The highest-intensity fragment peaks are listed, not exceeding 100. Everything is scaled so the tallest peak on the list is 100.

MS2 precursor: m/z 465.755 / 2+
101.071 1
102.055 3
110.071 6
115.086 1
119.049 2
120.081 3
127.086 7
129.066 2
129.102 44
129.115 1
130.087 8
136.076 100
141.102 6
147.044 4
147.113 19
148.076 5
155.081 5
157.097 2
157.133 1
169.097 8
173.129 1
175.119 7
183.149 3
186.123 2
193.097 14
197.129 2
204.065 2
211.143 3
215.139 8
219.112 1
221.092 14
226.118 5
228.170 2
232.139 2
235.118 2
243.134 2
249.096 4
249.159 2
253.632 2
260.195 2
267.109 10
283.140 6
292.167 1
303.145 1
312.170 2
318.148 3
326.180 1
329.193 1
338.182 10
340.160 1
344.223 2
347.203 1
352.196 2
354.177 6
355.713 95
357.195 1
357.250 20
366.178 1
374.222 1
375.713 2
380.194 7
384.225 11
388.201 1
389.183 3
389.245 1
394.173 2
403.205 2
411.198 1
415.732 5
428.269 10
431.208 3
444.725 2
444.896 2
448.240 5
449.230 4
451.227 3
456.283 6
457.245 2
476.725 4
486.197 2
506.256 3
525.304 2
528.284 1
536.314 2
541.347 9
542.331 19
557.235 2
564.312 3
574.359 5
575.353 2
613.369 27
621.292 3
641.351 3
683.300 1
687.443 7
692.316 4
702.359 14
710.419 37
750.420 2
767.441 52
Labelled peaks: y1 (147.113), y2 (260.195), y3 (357.250), y5 (542.331), y6 (613.369), y7 (710.419), y7^2 (355.713), y8 (767.441), y8^2 (384.225), b2 (221.092), b3 (318.148), b4 (389.183), y1-H2O (129.102), y1-NH3 (130.087), y5-NH3 (525.304), y7-NH3^2 (347.203), y8-NH3 (750.420), y8-NH3^2 (375.713), b5-NH3 (486.197), b6-NH3 (557.235), a2 (193.097), prec-NH3^2 (457.245), int GP-CO (127.086), int PA-CO (141.102), int GP (155.081), int PA (169.097), int PI-CO (183.149), int PI (211.143), int GPA (226.118), int PAN (283.140), int GPAN (340.160), int PANA (354.177), int PANAP (451.227), int PANAPI (564.312), immonium Y (136.076)
Leading candidate: YGPANAPIK
Conf.: confident, 99%
Mods: none; Elemental formula: C43H67N11O12; Bonds covered: 7 of 8; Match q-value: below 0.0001; Stretches of unproven order: N5-A6

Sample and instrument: Proteins were subjected to digestion with trypsin. Instrument: Orbitrap Exploris 480 (fragmentation by HCD).